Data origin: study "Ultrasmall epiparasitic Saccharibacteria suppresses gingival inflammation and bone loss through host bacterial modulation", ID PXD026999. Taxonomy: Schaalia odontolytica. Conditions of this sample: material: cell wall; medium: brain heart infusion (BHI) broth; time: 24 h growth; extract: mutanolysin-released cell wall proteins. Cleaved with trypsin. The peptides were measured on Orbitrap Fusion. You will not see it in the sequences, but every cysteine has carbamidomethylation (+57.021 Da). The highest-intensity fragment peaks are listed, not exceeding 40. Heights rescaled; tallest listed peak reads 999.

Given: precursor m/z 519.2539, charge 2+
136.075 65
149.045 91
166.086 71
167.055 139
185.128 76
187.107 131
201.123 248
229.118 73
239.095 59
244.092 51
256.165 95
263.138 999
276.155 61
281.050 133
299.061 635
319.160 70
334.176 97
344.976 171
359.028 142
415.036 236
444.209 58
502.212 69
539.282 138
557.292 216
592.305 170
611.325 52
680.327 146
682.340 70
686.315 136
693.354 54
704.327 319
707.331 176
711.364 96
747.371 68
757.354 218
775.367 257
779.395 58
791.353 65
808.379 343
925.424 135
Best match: TPSGTIM(+15.99)APF
Certainty: near certain
Error: +3.2 ppm; Bond coverage: 5 of 9; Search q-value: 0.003; Peptide ends: one end was not made by the enzyme; Order not shown by the fragments: T1-T5
Ion assignments: 263.14 y2 | 704.33 b7 | 775.37 b8 | 757.35 b8-H2O | 557.29 b6 | 539.28 b6-H2O | 686.32 b7-H2O | 334.18 y3 | 711.36 b8-CH4SO | 166.09 y1 | 747.37 a8 | 444.21 b5